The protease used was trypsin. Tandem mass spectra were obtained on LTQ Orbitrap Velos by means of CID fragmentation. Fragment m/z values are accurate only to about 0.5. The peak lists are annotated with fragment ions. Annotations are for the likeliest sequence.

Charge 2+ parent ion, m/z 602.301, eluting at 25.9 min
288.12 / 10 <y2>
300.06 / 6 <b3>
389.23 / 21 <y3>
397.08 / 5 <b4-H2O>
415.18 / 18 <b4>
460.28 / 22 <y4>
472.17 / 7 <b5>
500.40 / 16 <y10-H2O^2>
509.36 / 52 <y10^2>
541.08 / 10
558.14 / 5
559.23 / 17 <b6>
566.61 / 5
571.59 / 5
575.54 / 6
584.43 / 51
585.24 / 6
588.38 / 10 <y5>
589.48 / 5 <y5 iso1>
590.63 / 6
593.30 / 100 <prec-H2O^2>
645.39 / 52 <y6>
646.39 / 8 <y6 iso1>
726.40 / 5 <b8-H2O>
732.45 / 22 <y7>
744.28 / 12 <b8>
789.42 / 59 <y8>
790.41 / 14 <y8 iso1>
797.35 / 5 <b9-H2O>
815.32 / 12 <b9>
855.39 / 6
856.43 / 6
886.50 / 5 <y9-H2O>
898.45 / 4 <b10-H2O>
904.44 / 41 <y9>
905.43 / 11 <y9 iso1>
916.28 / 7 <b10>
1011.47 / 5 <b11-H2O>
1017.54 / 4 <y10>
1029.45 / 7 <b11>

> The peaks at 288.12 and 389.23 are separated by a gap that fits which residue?
For a gap of 101.11, the match is threonine (T), with residue mass 101.05.

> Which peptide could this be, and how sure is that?
ADLDGSGQATLR
Conf.: 0.99
Next best: none

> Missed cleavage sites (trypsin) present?
There are none.

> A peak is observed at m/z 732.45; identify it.
The ion observed at m/z 732.45 is y7. It represents the last 7 residues (SGQATLR), charge 1+.